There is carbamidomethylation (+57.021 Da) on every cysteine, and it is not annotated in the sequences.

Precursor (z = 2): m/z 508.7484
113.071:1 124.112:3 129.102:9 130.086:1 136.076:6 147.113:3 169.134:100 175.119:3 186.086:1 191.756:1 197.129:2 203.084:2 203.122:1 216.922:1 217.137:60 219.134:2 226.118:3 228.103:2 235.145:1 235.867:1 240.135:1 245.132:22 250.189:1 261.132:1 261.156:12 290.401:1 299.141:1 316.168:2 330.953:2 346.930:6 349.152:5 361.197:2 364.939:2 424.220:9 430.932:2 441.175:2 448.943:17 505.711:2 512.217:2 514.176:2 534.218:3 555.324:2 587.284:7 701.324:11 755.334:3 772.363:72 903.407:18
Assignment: LMANYYNK
Match probability: 0.99
Not ruled out: none found
Elemental formula: C46H69N11O13S; Cleavages seen: 7 of 7; Organism: Homo sapiens
Peak assignments: 129.102 [y1-H2O]; 130.086 [y1-NH3]; 136.076 [imm Y]; 147.113 [y1]; 186.086 [internal-AN]; 203.084 [internal-MA]; 217.137 [a2]; 245.132 [b2]; 261.156 [y2]; 316.168 [b3]; 349.152 [internal-ANY]; 424.220 [y3]; 441.175 [internal-NYY]; 512.217 [internal-ANYY]; 587.284 [y4]; 701.324 [y5]; 755.334 [y6-NH3]; 772.363 [y6]; 903.407 [y7]

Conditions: Derived from Homo sapiens. How were the ions fragmented? By HCD.